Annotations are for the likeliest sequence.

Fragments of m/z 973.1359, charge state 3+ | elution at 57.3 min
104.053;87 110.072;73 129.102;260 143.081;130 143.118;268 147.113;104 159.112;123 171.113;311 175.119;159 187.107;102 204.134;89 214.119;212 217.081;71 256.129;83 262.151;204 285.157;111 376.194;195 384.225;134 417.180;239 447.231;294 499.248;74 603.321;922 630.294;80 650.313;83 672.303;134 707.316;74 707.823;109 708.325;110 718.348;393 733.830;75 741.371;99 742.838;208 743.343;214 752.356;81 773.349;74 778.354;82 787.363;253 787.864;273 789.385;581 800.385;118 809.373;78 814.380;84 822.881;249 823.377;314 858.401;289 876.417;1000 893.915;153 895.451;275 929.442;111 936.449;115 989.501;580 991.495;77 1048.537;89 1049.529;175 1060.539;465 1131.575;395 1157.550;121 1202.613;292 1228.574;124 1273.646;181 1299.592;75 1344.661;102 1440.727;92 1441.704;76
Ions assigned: 104.053 Imm-M; 143.081 int AA; 143.118 a2; 171.113 b2; 175.119 y1; 214.119 int AAA; 256.129 int PSA; 262.151 y2; 285.157 int VAN; 376.194 y3; 384.225 int PSAK; 417.180 b4; 447.231 y4; 603.321 y6; 672.303 b7; 707.316 b15-H2O++; 707.823 b15-H2O++ isotope; 708.325 b15-H2O++ 2nd isotope; 718.348 y7; 742.838 b16-H2O++; 743.343 b16-H2O++ isotope; 778.354 b17-H2O++; 787.363 b17++; 787.864 b17++ isotope; 789.385 y8; 822.881 b18++; 823.377 b18++ isotope; 858.401 b19++; 876.417 y9; 893.915 b20++; 929.442 b21++; 989.501 y10; 1060.539 y11; 1131.575 y12; 1202.613 y13; 1273.646 y14
Sequence: AVMDPSAKPDGSSTSAAAAAAALSADGVANSR
Probability correct: 0.99
Lower-ranked matches: none
Chemical formula: C118H197N37O47S
Theoretical neutral mass: 2916.3883 Da
Error: -0.8 ppm
Explained intensity: 77%
Protein: Probable protein phosphatase CG10417 (CG10417, Q7K4Q5)
Residues: 194-225
Protein's organism: Drosophila melanogaster

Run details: The material is from Drosophila melanogaster. The proteins were cleaved with trypsin. Note that the data were acquired on Q Exactive with HCD fragmentation.